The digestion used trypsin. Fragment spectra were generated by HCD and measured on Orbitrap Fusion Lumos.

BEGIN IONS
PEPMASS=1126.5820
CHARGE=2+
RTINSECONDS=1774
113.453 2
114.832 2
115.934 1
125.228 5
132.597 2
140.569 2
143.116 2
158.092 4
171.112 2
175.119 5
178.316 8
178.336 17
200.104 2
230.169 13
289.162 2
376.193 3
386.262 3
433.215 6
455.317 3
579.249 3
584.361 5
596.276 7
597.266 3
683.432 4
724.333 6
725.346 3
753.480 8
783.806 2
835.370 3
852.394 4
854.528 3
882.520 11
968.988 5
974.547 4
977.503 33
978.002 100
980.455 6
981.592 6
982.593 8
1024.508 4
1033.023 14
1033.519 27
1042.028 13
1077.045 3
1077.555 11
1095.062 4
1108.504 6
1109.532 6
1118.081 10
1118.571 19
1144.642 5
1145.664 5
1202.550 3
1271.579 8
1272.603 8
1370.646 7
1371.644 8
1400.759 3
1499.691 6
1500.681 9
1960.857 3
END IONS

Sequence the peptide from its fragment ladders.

The precursor ion (m/z 1126.5820, charge 2+) has a neutral mass of 2251.149 Da.

y ladder, read from the C-terminal end, beginning with water plus a proton (19.018):
y1 175.119: +156.101 = R
y(n) 289.162: +114.043 = perhaps N, or G + G
y(n) 376.193: +87.031 = S
y(n) 433.215: +57.022 = G
y(n) 596.276: +163.061 = Y
y(n) 724.333: +128.057 = Q
y(n) 852.394: +128.061 = Q
y(n) 980.455: +128.061 = Q
y(n) 1108.504: +128.049 = Q
y(n) 1271.579: +163.075 = Y
y(n) 1370.646: +99.067 = V
y(n) 1499.691: +129.045 = E
From the final y ion to the whole peptide (MH+): 752.47 = residues left unassigned

b ladder as read from the N-terminus, with a proton (1.007) as the base:
b2 171.112: +170.105 = possibly A + V, or G + L/I
b(n) 753.480: +582.368 = residues left unassigned
b(n) 882.520: +129.040 = E
b(n) 981.592: +99.072 = V
b(n) 1144.642: +163.050 = Y
b(n) 1400.759: +256.117 = perhaps Q + Q

Reading, N- to C-terminus: [gap 170.105][gap 582.368]EVYQQQQYGS[gap 114.043]R (unresolved stretches are given as masses).

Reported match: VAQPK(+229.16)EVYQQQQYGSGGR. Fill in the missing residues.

VA accounts for the 170.105 gap (calc. 170.106).
QPK(+229.16) accounts for the 582.368 gap (calc. 582.369).
GG accounts for the 114.043 gap (calc. 114.043).
Total: 2251.155 Da calculated, 2251.149 Da from the precursor.

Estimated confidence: 0.99
Marked peaks: 175.119 is y1 | 289.162 is y3 | 376.193 is y4 | 433.215 is y5 | 596.276 is y6 | 724.333 is y7 | 852.394 is y8 | 980.455 is y9 | 1108.504 is y10 | 1271.579 is y11 | 1370.646 is y12 | 1499.691 is y13 | 977.503 is y15^2 | 1077.045 is y17^2 | 171.112 is b2 | 753.480 is b5 | 882.520 is b6 | 981.592 is b7 | 1144.642 is b8 | 1400.759 is b10 | 158.092 is y1-NH3 | 579.249 is y6-NH3 | 835.370 is y8-NH3 | 968.988 is y15-NH3^2 | 1033.023 is y16-NH3^2 | 143.116 is a2 | 854.528 is a6 | 1118.081 is parent-NH3^2 | 584.361 is internal PK(+229.16)E | 683.432 is internal PK(+229.16)EV | 974.547 is internal PK(+229.16)EVYQ | 230.169 is whole tag | 1033.519 is y16-NH3^2+i | 1371.644 is y12+i